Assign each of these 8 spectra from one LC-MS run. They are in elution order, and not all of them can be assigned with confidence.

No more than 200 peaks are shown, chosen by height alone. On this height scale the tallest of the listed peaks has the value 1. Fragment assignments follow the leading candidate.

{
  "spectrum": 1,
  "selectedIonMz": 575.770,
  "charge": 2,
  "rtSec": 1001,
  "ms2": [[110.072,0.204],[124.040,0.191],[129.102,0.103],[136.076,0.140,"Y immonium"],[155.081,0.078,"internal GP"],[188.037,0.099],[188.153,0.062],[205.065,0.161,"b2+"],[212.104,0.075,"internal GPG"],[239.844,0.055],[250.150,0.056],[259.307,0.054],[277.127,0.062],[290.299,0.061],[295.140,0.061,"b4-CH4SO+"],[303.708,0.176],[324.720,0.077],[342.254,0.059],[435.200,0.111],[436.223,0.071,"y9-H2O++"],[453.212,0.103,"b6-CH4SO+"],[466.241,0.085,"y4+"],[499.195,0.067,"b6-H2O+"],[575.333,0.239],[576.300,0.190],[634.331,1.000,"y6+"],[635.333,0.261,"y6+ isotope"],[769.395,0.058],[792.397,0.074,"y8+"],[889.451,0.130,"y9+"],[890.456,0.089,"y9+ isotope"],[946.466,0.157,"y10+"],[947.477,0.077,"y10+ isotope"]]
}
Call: GM(+15.99)GPGTPAGYGR(+14.02)
ID confidence: 35%
Measured neutral mass: 1149.525 Da

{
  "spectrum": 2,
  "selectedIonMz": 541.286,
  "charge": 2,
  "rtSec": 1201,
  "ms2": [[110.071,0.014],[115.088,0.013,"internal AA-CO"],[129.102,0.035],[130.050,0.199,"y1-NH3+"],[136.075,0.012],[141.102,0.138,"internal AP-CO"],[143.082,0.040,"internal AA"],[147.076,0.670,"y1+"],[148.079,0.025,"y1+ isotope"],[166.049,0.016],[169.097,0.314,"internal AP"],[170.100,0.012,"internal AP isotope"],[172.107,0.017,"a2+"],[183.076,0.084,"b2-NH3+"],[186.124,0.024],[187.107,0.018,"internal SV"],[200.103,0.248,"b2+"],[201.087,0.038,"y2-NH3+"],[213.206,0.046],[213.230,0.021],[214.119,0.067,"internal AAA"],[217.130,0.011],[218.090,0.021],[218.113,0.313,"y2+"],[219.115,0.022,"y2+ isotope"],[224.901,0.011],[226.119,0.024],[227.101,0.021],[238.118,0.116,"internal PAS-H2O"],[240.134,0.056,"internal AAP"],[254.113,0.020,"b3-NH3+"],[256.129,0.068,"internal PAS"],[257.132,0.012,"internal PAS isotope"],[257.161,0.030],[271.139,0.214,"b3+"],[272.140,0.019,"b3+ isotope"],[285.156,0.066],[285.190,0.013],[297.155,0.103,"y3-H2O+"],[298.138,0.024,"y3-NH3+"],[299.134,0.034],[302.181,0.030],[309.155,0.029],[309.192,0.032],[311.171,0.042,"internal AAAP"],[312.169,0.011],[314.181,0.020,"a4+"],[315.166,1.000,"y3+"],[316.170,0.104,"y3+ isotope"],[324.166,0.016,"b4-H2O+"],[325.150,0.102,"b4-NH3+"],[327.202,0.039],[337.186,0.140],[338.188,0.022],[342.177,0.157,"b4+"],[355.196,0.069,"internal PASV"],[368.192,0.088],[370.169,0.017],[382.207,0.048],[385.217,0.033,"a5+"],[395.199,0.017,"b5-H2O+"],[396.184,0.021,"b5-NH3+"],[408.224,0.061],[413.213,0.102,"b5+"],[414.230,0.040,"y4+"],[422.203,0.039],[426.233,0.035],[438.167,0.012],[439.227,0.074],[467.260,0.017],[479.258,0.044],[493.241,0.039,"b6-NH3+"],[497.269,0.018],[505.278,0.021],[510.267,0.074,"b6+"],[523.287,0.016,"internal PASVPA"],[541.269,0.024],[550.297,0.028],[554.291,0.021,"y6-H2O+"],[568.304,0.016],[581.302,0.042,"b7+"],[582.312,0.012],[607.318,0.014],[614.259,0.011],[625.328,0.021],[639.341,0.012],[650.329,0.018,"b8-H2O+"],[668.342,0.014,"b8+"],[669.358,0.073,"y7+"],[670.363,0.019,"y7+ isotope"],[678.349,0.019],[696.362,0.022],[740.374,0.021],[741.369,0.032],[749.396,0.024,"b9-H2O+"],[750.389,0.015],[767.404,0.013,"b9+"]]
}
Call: AQAAAPASVPAQ
ID confidence: 99%
Modifications: none
Measured neutral mass: 1080.557 Da
Peptide ends: one end was not made by the enzyme

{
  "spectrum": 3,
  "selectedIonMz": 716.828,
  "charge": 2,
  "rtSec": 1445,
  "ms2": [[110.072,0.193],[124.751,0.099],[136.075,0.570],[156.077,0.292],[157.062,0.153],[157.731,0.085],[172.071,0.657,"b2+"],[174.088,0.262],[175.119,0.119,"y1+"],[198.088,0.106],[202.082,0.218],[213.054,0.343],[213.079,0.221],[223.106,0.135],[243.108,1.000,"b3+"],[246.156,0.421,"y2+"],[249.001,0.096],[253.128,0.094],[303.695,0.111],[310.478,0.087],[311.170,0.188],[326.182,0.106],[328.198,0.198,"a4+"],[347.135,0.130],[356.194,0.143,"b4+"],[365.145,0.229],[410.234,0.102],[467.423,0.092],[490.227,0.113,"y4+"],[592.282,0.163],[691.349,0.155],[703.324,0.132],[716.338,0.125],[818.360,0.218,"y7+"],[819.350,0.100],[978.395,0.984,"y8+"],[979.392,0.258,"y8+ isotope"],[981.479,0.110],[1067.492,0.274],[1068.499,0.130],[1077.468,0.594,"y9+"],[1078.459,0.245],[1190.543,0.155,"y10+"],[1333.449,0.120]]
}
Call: GNALVC(+57.02)DNVEDAR
ID confidence: 99%
Modifications: carbamidomethylation on C6
Measured neutral mass: 1431.641 Da
Peptide ends: one end was not made by the enzyme

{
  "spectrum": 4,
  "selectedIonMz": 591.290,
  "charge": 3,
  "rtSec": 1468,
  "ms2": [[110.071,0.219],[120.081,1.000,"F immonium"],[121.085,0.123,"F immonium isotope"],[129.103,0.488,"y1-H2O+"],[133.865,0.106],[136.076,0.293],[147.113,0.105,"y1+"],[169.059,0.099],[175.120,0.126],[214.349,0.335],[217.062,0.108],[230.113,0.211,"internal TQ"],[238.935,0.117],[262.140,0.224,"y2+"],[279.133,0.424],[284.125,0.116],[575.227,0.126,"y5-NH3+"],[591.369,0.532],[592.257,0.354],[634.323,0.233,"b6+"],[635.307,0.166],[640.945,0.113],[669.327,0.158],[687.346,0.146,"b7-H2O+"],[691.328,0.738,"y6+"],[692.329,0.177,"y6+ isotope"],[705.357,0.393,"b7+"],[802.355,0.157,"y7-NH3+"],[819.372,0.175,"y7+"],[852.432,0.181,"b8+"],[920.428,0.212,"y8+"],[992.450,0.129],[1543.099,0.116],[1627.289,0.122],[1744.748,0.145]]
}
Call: KTCTTVAFTQVNSEDK
ID confidence: 90%
Modifications: none
Measured neutral mass: 1770.848 Da

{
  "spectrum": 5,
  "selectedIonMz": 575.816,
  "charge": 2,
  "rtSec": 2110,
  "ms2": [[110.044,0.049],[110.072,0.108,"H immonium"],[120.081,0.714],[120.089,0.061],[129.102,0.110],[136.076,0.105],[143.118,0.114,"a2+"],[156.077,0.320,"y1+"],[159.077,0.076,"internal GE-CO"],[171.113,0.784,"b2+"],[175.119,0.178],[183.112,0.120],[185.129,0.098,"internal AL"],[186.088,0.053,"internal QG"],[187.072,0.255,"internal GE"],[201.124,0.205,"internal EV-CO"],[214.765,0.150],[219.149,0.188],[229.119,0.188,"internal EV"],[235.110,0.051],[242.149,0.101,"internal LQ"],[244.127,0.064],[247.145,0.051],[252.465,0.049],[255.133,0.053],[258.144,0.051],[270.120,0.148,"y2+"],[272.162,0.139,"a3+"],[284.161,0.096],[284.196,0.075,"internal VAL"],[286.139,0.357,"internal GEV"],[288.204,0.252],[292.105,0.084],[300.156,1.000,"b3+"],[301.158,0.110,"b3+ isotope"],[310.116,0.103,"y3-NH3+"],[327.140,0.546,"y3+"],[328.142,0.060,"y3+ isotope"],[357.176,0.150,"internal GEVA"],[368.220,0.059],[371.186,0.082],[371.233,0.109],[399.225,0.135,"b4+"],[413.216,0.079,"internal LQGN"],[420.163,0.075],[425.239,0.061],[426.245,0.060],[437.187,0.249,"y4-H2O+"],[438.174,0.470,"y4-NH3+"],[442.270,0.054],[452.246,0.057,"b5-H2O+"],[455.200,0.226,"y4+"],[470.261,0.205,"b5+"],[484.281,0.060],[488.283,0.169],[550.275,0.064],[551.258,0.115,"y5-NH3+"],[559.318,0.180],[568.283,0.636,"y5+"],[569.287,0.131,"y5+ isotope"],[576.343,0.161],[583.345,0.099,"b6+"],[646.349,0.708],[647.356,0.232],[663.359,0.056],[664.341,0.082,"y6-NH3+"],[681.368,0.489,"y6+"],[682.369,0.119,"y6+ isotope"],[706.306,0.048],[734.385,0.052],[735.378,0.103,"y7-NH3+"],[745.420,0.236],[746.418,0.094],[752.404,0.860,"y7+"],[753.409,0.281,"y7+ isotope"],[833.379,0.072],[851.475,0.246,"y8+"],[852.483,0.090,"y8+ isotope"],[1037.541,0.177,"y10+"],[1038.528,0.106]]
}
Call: LGEVALLQGNH
ID confidence: 99%
Modifications: none
Measured neutral mass: 1149.617 Da
Peptide ends: one end was not made by the enzyme

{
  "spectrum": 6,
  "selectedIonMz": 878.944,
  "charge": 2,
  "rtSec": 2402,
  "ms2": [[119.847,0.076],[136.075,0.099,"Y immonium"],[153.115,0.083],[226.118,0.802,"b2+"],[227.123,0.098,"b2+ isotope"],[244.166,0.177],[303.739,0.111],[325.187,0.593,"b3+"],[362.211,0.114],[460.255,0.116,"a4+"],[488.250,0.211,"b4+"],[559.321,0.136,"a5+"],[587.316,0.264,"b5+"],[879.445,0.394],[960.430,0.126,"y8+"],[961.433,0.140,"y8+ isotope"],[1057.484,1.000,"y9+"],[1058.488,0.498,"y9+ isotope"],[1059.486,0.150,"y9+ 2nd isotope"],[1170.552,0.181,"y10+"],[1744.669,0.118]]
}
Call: PQVYVLPPPEEEMTK
ID confidence: 90%
Modifications: none
Measured neutral mass: 1755.873 Da
Peptide ends: one end was not made by the enzyme

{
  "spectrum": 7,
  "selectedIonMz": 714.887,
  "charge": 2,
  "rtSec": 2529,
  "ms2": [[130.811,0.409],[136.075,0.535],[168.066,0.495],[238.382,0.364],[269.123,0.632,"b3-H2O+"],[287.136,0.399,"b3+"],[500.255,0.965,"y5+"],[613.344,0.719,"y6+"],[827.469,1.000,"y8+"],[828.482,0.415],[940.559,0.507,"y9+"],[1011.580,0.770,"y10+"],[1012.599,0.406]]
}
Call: ASQMALTLLGGPNR
ID confidence: 90%
Modifications: none
Measured neutral mass: 1427.759 Da
Peptide ends: one end was not made by the enzyme

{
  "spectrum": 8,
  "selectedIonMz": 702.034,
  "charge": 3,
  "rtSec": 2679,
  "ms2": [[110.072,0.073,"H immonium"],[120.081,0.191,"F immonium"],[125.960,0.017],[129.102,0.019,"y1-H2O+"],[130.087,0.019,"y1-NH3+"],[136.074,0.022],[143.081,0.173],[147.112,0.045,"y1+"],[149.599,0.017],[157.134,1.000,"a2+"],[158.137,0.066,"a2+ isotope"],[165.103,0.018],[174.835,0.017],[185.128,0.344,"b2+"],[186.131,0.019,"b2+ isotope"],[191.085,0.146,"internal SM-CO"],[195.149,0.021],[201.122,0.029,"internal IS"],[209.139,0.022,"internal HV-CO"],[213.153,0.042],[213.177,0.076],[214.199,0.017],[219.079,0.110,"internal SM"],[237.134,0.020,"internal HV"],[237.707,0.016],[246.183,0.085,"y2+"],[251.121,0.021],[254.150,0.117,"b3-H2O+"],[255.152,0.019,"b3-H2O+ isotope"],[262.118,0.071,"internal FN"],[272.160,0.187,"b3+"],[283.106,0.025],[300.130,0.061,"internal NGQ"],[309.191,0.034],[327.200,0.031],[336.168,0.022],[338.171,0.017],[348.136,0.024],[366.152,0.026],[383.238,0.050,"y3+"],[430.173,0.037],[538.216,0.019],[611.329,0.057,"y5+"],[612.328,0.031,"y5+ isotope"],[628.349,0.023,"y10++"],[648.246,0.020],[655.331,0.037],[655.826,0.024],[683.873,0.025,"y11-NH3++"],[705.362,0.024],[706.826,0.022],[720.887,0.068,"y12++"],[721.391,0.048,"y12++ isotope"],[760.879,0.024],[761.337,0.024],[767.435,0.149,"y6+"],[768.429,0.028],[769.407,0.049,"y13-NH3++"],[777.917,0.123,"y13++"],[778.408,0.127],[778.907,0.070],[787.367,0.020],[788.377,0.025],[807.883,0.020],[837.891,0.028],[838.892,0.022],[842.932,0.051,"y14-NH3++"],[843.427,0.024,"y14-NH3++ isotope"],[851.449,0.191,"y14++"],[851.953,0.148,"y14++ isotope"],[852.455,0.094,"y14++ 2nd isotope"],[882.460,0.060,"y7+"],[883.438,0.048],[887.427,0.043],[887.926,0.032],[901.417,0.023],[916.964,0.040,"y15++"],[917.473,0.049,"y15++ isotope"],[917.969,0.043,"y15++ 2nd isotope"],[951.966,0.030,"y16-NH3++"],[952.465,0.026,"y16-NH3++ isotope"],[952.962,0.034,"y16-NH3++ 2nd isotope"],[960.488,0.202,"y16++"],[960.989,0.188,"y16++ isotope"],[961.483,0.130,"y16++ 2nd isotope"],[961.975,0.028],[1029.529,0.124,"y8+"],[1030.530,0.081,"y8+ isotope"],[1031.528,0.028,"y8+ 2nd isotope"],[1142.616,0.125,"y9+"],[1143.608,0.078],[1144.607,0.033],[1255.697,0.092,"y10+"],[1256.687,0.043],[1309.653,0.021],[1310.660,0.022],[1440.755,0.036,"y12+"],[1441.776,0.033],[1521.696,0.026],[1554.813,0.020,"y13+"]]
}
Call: AISMFNGQLLFDRPMHVK
ID confidence: 99%
Modifications: none
Measured neutral mass: 2103.080 Da
Peptide ends: one end was not made by the enzyme

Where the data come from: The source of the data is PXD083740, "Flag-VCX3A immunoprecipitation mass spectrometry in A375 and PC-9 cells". Species sampled: Homo sapiens. Sample conditions: material: nuclear extract; genotype: doxycycline-inducible 3xFlag-VCX3A; extract: anti-Flag immunoprecipitate. Digest: trypsin. Fragment spectra were generated by HCD and measured on Q Exactive HF.